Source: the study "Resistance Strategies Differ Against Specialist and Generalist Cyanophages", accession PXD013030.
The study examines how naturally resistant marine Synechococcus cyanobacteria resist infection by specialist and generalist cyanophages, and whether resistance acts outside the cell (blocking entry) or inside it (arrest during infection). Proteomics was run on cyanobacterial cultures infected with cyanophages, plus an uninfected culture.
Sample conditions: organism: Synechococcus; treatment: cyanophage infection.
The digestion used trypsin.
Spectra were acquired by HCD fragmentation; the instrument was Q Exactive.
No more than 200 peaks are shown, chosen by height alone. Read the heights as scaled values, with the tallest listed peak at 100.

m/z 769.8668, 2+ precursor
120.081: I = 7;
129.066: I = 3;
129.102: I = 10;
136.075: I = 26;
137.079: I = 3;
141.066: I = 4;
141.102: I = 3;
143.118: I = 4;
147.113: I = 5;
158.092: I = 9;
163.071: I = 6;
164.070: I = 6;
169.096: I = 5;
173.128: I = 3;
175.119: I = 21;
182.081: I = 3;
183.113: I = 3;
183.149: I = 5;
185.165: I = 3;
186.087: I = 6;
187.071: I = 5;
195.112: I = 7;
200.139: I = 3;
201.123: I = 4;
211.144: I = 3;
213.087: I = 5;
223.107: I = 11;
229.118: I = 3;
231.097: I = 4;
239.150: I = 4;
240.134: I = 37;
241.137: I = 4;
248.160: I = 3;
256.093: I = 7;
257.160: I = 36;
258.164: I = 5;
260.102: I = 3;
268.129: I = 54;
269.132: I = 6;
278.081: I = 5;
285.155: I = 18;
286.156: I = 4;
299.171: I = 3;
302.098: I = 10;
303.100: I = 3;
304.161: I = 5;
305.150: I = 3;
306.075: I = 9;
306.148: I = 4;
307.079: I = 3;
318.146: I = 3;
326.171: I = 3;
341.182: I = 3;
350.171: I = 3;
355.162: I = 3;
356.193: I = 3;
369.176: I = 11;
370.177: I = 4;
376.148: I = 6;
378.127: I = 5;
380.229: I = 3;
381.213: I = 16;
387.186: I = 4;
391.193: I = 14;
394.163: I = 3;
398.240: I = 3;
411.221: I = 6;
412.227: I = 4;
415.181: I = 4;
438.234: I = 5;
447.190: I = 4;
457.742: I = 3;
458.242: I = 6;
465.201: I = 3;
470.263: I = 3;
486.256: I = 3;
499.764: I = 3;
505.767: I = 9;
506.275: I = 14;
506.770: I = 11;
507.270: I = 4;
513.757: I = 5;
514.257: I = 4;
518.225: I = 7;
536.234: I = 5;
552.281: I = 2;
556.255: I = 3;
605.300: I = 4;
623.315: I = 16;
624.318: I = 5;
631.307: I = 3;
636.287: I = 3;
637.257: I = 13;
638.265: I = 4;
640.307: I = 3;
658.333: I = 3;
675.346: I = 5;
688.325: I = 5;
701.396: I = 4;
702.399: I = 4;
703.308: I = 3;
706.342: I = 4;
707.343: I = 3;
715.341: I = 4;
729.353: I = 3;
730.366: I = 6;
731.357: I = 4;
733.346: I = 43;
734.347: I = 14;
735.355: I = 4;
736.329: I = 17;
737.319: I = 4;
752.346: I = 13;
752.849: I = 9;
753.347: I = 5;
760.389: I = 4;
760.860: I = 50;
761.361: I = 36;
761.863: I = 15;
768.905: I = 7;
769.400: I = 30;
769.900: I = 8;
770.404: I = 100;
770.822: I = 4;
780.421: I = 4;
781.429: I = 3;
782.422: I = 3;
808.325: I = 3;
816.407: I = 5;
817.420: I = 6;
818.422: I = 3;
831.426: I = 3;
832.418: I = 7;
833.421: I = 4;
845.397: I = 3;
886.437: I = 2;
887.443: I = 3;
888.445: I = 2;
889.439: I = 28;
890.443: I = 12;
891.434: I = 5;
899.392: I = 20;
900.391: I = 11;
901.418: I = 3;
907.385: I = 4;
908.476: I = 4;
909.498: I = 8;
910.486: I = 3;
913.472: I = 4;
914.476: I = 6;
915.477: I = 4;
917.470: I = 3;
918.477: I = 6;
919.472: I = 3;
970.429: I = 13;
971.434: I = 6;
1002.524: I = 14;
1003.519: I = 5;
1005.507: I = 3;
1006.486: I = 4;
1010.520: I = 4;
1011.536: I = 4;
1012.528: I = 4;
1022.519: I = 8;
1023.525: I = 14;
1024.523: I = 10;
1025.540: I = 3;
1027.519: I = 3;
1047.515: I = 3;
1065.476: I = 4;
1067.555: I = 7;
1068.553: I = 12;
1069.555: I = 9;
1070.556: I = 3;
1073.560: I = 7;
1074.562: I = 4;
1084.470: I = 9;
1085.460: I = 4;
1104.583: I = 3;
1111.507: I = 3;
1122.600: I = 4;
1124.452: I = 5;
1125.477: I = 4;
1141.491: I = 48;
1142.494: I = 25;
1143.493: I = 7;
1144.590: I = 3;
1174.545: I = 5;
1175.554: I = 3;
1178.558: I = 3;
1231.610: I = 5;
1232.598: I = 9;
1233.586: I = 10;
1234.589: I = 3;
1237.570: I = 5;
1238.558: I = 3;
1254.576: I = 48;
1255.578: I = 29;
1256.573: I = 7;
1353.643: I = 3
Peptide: (+57.02)-QVLGNAYVMDSER
Est. probability: 70%
Neutral mass: 1537.719 Da
Fragment assignments: {"136.075": "immonium Y", "137.079": "immonium Y M+1", "158.092": "a1", "175.119": "y1", "186.087": "b1", "257.160": "a2", "258.164": "a2 M+1", "268.129": "b2-NH3", "269.132": "b2-NH3 M+1", "285.155": "b2", "286.156": "b2 M+1", "304.161": "y2", "356.193": "internal LGNA", "380.229": "b3-H2O", "381.213": "b3-NH3", "391.193": "y3", "398.240": "b3", "438.234": "b4-NH3", "552.281": "b5-NH3", "623.315": "b6-NH3", "624.318": "b6-NH3 M+1", "637.257": "y5", "638.265": "y5 M+1", "736.329": "y6", "760.860": "prec-H2O(2+)", "761.361": "prec-H2O(2+) M+1", "761.863": "prec-H2O(2+) M+2", "899.392": "y7", "900.391": "y7 M+1", "970.429": "y8", "971.434": "y8 M+1", "1084.470": "y9", "1141.491": "y10", "1142.494": "y10 M+1", "1143.493": "y10 M+2", "1254.576": "y11", "1255.578": "y11 M+1", "1256.573": "y11 M+2", "1353.643": "y12"}